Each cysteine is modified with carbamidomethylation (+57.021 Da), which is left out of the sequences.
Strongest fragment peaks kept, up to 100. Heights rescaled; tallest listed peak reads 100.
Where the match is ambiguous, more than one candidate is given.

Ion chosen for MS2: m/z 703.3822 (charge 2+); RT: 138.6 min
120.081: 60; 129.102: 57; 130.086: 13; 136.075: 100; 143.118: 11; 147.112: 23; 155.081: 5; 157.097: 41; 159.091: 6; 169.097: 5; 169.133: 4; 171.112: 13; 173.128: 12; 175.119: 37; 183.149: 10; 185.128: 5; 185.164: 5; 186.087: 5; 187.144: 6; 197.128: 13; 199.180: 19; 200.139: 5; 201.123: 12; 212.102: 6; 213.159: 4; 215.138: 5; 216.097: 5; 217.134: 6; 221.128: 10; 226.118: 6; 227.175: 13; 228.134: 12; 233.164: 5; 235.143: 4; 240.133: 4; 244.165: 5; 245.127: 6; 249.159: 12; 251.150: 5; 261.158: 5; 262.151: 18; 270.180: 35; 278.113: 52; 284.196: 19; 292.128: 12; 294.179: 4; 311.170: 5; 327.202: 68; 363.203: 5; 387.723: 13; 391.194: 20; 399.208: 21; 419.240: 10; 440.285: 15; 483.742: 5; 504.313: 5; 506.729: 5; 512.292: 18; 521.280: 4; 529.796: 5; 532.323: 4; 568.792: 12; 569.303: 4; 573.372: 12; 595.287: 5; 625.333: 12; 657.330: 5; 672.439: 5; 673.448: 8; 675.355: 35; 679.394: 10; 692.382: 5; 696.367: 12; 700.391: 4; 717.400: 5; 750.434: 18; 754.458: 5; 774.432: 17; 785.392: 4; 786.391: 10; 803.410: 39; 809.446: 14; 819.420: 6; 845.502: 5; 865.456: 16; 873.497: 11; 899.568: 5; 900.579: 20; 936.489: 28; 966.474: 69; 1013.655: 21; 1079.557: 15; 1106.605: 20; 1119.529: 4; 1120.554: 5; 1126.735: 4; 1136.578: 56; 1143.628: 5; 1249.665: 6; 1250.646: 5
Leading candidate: [+43.0058]-LLGLYQYLHSR, confident
PTMs: carbamylation on the N-terminus
Formula: C65H100N18O17
Explained intensity: 50%
From protein: Vacuolar fusion protein MON1 homolog A (MON1A, Q86VX9)
Residues: 573-583
Species: Homo sapiens
Peak identities:
- imm. Y, 136.075
- y7, 966.474
- b3, 327.202
- a1, 129.102
- y9, 1136.578
- b1, 157.097
- y6, 803.410
- y1, 175.119
- b2, 270.180
- y5, 675.355
- y3, 399.208
- int. LGL, 284.196
- y2, 262.151
- y4, 512.292
- y8, 1079.557
- b4, 440.285
- int. LG, 171.112
- y9²⁺, 568.792
- y10²⁺, 625.333
- int. YQ, 292.128
- int. LG-CO, 143.118
- y6-NH3, 786.391
- y10, 1249.665
- int. LH, 251.150
- y7²⁺, 483.742

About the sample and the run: Biological source: Homo sapiens. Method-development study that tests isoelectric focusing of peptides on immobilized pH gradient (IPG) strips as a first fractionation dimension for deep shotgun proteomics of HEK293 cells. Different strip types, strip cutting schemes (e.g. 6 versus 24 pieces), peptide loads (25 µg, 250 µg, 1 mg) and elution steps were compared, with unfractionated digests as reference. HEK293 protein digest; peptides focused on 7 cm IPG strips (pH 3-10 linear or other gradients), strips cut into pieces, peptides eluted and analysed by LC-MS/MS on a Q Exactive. Conditions of this sample: run type: fraction series; strain: HEK293; material: cells; dose: 1 mg peptide; fraction: 06. Enzyme: trypsin. Fragmentation | HCD.